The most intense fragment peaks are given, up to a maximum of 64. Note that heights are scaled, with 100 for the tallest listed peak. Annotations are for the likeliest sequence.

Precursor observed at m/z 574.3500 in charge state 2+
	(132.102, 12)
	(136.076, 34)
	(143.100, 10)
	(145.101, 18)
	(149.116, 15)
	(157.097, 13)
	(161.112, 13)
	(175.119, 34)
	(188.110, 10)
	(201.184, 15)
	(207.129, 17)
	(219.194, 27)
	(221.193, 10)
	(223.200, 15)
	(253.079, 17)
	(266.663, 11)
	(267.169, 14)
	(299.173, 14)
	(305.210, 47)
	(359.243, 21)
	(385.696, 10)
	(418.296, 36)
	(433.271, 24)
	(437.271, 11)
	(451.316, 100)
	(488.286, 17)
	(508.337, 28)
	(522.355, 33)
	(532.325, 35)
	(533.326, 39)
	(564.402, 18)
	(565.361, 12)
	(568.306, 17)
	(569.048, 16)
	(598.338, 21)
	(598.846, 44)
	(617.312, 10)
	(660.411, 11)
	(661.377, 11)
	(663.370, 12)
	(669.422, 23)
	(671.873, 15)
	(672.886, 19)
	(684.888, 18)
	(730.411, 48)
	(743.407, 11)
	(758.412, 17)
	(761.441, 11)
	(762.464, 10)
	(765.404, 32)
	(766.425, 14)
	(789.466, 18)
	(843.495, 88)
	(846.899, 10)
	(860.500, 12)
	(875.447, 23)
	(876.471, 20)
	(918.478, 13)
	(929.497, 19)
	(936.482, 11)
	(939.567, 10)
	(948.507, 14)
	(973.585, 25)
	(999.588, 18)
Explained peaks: 175.119 -> y1 | 359.243 -> y3 | 488.286 -> y4 | 730.411 -> y6 | 418.296 -> b1 | 789.466 -> b4 | 860.500 -> b5 | 973.585 -> b6 | 305.210 -> cleaved tag
ID: (itraq8)-LLEEAIR
Match confidence: 0.95
Modified residues: an iTRAQ 8-plex tag on the N-terminus
Precursor error: -5.3 ppm
Bonds covered: 5 of 6
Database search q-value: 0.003
Source protein: Ancillary SecYEG translocon subunit/Cell division coordinator CpoB TPR domain-containing protein (PTTT1_LOCUS40131, A0A8J9SBI4)
Position in protein: 444-450
Protein's organism: Phaeodactylum tricornutum
Neutral mass: 1146.685 Da

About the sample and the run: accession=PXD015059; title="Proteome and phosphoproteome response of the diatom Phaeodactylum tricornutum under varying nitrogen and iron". Derived from Phaeodactylum tricornutum. Conditions of this sample: material: cells. The proteins had been digested by trypsin. Instrument used: LTQ Orbitrap Velos.